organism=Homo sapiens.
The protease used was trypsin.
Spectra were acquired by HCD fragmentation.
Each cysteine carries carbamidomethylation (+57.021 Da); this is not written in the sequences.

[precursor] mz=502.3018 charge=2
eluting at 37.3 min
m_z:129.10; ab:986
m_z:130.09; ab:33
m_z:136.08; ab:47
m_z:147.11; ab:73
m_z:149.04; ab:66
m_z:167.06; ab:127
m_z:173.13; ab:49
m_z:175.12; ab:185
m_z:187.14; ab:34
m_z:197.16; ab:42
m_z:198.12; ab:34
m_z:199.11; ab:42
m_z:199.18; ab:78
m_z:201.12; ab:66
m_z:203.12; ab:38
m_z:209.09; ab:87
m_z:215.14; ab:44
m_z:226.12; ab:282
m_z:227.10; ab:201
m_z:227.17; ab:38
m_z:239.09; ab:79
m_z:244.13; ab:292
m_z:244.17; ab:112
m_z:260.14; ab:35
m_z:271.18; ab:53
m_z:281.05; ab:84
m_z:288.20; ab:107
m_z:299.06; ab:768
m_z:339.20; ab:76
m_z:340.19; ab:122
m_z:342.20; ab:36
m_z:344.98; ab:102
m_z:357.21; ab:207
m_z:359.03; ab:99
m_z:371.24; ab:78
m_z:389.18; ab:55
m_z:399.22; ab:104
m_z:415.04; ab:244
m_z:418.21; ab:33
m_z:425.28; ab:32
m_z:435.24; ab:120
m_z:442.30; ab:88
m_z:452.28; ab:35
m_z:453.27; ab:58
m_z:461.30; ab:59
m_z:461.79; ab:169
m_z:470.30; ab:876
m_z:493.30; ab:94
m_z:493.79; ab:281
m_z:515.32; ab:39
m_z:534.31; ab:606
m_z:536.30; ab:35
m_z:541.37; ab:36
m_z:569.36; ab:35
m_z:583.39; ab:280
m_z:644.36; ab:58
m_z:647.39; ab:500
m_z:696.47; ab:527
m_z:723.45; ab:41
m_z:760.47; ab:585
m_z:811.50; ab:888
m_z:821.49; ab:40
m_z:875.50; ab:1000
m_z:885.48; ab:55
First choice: KDLIVM(ox)LR
Posterior probability: 0.99
Other possibilities: n/a
Calculated monoisotopic mass: 1002.5896 Da
Measured neutral mass: 1002.589 Da
Stretches of unproven order: none
Interpreted peaks: y7 = 875.50, y7-64 = 811.50, parent-64(2+) = 470.30, y4 = 534.31, y6 = 760.47, y6-64 = 696.47, y5 = 647.39, b2 = 244.13, b2-18 = 226.12, parent-17(2+) = 493.79, y5-64 = 583.39, b3 = 357.21, b2-17 = 227.10, y1 = 175.12, b3-17 = 340.19, y3 = 435.24, y2 = 288.20, parent-18(2+) = 493.30, internal LI-28 = 199.18, y3-64 = 371.24, b3-18 = 339.20, b4-17 = 453.27, y2-17 = 271.18, internal LI = 227.17, a5 = 541.37, internal DLI = 342.20, b5 = 569.36, b4-18 = 452.28, y3-17 = 418.21